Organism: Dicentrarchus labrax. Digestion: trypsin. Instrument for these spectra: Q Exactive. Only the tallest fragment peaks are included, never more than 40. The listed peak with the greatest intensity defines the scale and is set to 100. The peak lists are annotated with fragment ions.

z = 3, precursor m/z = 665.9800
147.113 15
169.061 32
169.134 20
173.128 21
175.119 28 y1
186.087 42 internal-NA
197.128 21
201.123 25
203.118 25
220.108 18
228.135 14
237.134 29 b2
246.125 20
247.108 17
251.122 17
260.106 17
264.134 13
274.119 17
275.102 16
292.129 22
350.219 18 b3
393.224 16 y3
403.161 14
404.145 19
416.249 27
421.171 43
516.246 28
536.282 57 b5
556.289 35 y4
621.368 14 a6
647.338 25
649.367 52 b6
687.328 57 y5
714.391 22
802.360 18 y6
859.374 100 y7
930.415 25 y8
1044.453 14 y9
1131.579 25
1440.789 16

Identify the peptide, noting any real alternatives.
VHLDAITSDNAGN(deam)MYAFR
Probability correct: 0.99
Runners-up: -

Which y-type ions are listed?
y1, y3, y4, y5, y6, y7, y8 and y9.

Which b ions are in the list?
b2, b3, b5 and b6.

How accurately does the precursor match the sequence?
Since the calculated m/z is 665.9792, the error works out to +1.3 ppm.